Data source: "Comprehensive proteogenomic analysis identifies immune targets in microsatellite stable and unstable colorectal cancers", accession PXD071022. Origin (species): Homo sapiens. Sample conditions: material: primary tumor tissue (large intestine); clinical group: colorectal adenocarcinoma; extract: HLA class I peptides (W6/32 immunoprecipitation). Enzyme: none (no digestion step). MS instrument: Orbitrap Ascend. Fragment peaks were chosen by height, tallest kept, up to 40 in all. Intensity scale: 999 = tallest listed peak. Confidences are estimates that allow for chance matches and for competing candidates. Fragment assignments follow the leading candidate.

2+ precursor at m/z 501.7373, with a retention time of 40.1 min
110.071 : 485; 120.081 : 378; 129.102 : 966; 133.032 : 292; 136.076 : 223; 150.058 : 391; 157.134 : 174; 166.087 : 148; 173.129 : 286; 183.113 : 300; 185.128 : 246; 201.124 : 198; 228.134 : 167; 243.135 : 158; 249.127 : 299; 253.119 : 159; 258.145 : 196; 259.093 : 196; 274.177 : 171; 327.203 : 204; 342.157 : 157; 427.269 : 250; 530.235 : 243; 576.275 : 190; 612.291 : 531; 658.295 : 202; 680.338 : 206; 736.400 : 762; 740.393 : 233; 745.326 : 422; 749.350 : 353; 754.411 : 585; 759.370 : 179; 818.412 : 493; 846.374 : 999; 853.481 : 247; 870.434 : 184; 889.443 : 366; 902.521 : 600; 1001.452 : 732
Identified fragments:
* 342.157 = y2 +HW
* 530.235 = y4 +TS
* 658.295 = y5 +Q
* 745.326 = y6 +S
* 846.374 = y7 +T
* 258.145 = b3 +GVT
* 129.102 = a2
* 110.071 = H immonium
First choice: GVTSQTSHW 0.99
Chemical formula: C43H63N13O15; Monoisotopic mass: 1001.4567 Da; Error: +3.4 ppm; Cleavages seen: 5 of 8; Protein: Two pore channel protein 1 (TPCN1, Q9ULQ1); Position in protein: 655-663; Organism: Homo sapiens; Measured neutral mass: 1001.460 Da; Order not fixed by the main ion series: G1-V2, T6-S7, H8-W9
Another precursor seems to contribute: IAKNPETVM/2 at m/z 501.77, with y1 150.058, b2 185.128, y2 249.127, b4 427.269, b7 754.411, y7 818.412, b8 853.481, y8 889.443